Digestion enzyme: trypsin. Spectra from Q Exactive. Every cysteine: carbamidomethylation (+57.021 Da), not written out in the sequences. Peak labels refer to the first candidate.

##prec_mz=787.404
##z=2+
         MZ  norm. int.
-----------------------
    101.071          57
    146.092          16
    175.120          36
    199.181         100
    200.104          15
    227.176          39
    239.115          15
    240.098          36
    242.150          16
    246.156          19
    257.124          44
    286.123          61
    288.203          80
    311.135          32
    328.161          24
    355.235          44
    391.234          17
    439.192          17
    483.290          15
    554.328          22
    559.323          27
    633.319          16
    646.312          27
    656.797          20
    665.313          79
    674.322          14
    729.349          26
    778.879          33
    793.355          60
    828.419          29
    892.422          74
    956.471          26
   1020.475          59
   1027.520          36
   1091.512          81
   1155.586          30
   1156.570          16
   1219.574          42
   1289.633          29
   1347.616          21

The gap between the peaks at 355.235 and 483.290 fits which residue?
The gap comes to 128.055. The residue that fits is glutamine (Q), residue mass 128.059.

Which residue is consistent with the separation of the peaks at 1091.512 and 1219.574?
The residue mass of glutamine (Q) is 128.059, which matches the gap of 128.062.

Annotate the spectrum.
  199.181 a(2)+
  1091.512 y(9)+
  288.203 y(2)+
  665.313 y(11)-H2O++
  892.422 y(7)+
  793.355 y(6)+
  1020.475 y(8)+
  101.071 imm Q
  257.124 QQ internal
  355.235 b(3)+
  1219.574 y(10)+
  227.176 b(2)+
  175.120 y(1)+
  1027.520 y(9)-CH4SO+
  778.879 prec-NH3++
  828.419 y(7)-CH4SO+
  646.312 y(5)+
  729.349 y(6)-CH4SO+
  328.161 QQA internal
  554.328 b(5)+
  1347.616 y(11)+
  242.150 IQ internal
  200.104 QA internal
  483.290 b(4)+
  674.322 y(11)++

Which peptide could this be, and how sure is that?
* LIQQAQVM[Oxidation]NEDLR	firm, 99%